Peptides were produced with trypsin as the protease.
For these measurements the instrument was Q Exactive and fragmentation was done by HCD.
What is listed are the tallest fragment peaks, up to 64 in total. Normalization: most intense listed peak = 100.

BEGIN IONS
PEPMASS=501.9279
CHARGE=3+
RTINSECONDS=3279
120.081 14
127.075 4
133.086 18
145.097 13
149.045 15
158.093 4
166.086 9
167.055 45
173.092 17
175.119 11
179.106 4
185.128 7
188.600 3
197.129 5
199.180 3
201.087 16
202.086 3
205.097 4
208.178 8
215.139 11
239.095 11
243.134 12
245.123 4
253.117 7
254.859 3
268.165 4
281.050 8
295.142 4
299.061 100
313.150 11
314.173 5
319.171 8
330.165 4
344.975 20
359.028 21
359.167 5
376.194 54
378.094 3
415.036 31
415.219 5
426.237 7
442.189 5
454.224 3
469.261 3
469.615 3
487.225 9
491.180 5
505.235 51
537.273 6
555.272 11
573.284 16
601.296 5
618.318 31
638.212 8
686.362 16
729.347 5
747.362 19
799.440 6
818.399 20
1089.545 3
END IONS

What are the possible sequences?
  TALESAIAELEGGSR	99%

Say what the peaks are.
a(2) (145.097), y(1)-NH3 (158.093), b(2) (173.092), y(1) (175.119), int(AL) (185.128), y(4)++ (188.600), int(AE) (201.087), int(LE-CO) (215.139), int(LE) (243.134), y(2)-NH3 (245.123), y(5)++ (253.117), b(3)-H2O (268.165), y(3) (319.171), int(LES) (330.165), y(4)-NH3 (359.167), y(4) (376.194), b(4) (415.219), y(5)-H2O (487.225), y(5) (505.235), b(6)-H2O (555.272), b(6) (573.284), y(6)-NH3 (601.296), y(6) (618.318), b(7) (686.362), y(7)-H2O (729.347), y(7) (747.362), y(8) (818.399), y(11) (1089.545)

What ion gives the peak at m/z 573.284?
m/z: 573.284 | Ion: b(6) | Description: the first 6 residues (TALESA), charge 1+